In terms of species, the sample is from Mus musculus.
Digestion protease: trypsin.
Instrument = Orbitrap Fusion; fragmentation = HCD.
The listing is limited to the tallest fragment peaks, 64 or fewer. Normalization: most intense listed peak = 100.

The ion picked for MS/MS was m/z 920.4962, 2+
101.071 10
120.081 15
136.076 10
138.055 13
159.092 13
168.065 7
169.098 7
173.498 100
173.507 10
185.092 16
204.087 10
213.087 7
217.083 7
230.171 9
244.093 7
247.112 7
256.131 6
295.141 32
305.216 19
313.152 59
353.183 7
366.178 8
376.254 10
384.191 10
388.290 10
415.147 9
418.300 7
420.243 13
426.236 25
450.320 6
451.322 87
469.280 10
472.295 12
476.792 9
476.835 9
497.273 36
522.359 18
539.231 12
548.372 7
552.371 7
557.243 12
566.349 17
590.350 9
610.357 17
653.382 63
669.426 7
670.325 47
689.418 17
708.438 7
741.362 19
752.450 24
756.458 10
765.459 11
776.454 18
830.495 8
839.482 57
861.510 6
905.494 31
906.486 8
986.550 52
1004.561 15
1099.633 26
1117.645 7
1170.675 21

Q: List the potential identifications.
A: (+42.01)-MAPSQLALFSVSDK(+304.21)
Reliability: 0.99

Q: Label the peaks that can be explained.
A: 451.322 = y1, 566.349 = y2, 653.382 = y3, 752.450 = y4, 839.482 = y5, 986.550 = y6, 1099.633 = y7, 1170.675 = y8, 557.243 = b5, 670.325 = b6, 741.362 = b7, 539.231 = b5-H2O, 256.131 = internal-APS, 295.141 = internal-PSQ-H2O, 313.152 = internal-PSQ, 384.191 = internal-APSQ, 426.236 = internal-PSQL, 497.273 = internal-PSQLA, 610.357 = internal-PSQLAL, 101.071 = imm Q, 120.081 = imm F, 305.216 = intact tag

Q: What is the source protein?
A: Bifunctional purine biosynthesis protein ATIC (Atic, Q9CWJ9), residues 1 to 14.

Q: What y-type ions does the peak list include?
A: y1, y2, y3, y4, y5, y6, y7 and y8.

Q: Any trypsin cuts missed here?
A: There are none.

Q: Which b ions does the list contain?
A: b5, b6 and b7.